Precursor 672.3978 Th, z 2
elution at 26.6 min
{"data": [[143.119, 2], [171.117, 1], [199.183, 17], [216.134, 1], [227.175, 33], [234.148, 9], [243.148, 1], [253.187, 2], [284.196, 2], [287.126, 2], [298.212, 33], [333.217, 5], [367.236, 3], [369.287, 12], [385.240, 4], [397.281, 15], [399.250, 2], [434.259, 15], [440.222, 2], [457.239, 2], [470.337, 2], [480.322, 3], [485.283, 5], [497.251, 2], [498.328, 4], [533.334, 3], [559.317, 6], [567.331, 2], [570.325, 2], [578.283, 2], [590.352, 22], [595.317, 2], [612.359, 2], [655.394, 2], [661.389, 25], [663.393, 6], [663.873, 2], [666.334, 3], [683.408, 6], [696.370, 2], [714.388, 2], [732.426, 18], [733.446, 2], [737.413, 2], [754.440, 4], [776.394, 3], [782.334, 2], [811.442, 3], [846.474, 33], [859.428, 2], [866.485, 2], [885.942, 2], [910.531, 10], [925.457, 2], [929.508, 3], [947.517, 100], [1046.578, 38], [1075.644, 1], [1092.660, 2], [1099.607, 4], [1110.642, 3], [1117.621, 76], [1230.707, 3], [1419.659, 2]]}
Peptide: LLAVTNAAGVTVSK
Confidence: 99%
Could also be: -
Mods: none | Calculated mass: 1342.7820 Da | Matched intensity: 90% | Backbone bonds with an ion: 12 of 13 | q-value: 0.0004 | Source protein: 60S acidic ribosomal protein, putative (Tb05.1P6.710, Q57ZQ1) | Measured neutral mass: 1342.781 Da
Interpreted peaks:
- internal AV-CO, 143.119
- internal AV, 171.117
- a2, 199.183
- y2-H2O, 216.134
- b2, 227.175
- y2, 234.148
- internal LAV, 284.196
- b3, 298.212
- y3, 333.217
- a4, 369.287
- internal LAVT, 385.240
- b4, 397.281
- y4, 434.259
- a5, 470.337
- b5-H2O, 480.322
- b5, 498.328
- y5, 533.334
- y12++, 559.317
- y6, 590.352
- b6, 612.359
- y7, 661.389
- precursor-H2O++, 663.393
- precursor-NH3++, 663.873
- b7, 683.408
- y8, 732.426
- b8-NH3, 737.413
- b8, 754.440
- y9, 846.474
- b10, 910.531
- y10-H2O, 929.508
- y10, 947.517
- y11, 1046.578
- b12-H2O, 1092.660
- y12-H2O, 1099.607
- b12, 1110.642
- y12, 1117.621
- y13, 1230.707

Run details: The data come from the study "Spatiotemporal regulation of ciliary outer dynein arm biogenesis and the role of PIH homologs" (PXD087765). Source species: Trypanosoma brucei. Sample details: genotype: PIH1D1 RNAi knockdown. Digested with trypsin. Which instrument? TripleTOF 5600.